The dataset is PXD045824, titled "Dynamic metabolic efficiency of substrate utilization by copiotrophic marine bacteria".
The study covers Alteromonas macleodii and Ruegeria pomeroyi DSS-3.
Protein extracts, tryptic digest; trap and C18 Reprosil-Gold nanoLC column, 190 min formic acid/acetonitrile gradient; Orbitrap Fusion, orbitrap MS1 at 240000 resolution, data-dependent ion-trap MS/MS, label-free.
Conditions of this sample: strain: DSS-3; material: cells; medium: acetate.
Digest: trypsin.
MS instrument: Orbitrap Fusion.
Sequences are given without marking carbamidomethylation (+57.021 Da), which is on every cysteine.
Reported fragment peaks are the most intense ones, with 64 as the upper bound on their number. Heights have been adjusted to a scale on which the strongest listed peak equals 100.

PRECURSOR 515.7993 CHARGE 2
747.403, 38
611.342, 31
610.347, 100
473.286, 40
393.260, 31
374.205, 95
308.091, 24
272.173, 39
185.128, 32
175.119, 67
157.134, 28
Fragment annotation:
y1	175.119
y4	473.286
y5	610.347
y6	747.403
y6++	374.205
b2	185.128
a2	157.134
Best match: ALVHHNALR
ID confidence: confident
Alternative assignments: none
Chemical formula: C45H75N17O11 | Calculated mass: 1029.5832 Da | Matched intensity: 76% | Cleavages seen: 5 of 8 | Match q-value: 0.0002 | Protein match: Adenylosuccinate synthetase (purA, Q5LTU4) | Position in protein: 165-173 | Protein's organism: Ruegeria pomeroyi | Neutral mass: 1029.584 Da | Residues whose order the peaks leave open: A1-L2, N6-L8